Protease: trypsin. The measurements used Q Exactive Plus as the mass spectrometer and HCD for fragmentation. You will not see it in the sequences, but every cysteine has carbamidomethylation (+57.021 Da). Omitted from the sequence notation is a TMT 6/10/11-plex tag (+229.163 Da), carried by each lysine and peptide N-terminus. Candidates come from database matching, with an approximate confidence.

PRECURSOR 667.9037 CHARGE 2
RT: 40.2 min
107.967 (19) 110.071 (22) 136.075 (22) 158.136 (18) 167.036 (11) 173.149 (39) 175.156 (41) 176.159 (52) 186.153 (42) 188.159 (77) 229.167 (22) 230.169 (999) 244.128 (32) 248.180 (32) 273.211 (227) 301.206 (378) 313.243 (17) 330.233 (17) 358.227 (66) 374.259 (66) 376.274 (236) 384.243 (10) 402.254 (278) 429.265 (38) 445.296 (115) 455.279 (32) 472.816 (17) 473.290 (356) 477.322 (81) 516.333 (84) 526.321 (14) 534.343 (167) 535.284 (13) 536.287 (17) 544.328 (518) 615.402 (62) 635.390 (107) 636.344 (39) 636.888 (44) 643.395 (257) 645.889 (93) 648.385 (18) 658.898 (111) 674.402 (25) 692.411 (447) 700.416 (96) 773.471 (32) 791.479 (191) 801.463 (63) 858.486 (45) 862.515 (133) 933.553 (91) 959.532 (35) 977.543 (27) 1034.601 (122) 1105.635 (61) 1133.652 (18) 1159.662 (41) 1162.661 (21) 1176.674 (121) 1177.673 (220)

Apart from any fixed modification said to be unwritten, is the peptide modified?
No modifications to list.

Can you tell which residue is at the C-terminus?
Lysine (K)

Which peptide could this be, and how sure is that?
ATAAVGTGTK
How sure: confident

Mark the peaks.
[(376.274, "y1"), (477.322, "y2"), (534.343, "y3"), (635.390, "y4"), (692.411, "y5"), (791.479, "y6"), (862.515, "y7"), (933.553, "y8"), (1034.601, "y9"), (301.206, "b1"), (402.254, "b2"), (473.290, "b3"), (544.328, "b4"), (643.395, "b5"), (700.416, "b6"), (801.463, "b7"), (858.486, "b8"), (959.532, "b9"), (516.333, "y3-H2O"), (674.402, "y5-H2O"), (773.471, "y6-H2O"), (384.243, "b2-H2O"), (455.279, "b3-H2O"), (526.321, "b4-H2O"), (273.211, "a1"), (374.259, "a2"), (445.296, "a3"), (615.402, "a5"), (658.898, "precursor-H2O 2+"), (244.128, "internal TAA"), (230.169, "cleaved tag")]

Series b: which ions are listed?
b1, b2, b3, b4, b5, b6, b7, b8 and b9.